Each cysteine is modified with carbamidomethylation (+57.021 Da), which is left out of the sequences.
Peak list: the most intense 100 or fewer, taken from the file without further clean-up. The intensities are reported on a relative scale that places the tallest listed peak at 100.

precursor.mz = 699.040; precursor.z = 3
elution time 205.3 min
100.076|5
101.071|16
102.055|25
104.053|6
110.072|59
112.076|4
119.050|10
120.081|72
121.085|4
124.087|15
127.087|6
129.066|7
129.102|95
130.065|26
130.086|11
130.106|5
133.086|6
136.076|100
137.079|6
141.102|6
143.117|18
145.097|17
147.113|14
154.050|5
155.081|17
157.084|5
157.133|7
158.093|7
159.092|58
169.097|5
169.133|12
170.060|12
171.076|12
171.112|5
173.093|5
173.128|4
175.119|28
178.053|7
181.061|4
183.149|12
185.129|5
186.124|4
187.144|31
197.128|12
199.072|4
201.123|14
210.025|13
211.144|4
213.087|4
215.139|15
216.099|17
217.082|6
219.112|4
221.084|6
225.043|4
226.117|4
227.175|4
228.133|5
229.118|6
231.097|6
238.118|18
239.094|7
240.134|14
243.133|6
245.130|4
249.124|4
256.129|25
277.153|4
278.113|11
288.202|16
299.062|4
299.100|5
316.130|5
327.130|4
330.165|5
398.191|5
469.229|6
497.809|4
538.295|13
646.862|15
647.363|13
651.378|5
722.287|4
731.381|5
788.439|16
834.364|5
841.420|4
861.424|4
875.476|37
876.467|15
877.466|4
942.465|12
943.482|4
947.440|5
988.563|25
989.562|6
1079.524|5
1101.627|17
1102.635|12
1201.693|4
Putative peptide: ATTLYN[+0.9840]TEVLLSHLSYLR [very strong, 98%]
Mods: deamidation on N6
Chemical formula: C95H151N23O30
Share of listed intensity explained: 34%
Species: Homo sapiens
Peak assignments:
mz,ion
102.055,imm(E)
110.072,imm(H)
136.076,imm(Y)
137.079,imm(Y)+i
145.097,a2
155.081,b2-H2O
158.093,y1-NH3
173.093,b2
175.119,y1
256.129,b3-H2O
288.202,y2
330.165,internal TEV
538.295,y4
651.378,y5
788.439,y6
875.476,y7
988.563,y8
989.562,y8+i
1101.627,y9
1102.635,y9+i

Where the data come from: Species: Homo sapiens. Experimental condition: material: peripheral blood mononuclear cells; treatment: inflammatory stimulation plus dexamethasone; extract: cytoplasmic proteins. The sample was digested using trypsin. Precursors were fragmented using HCD.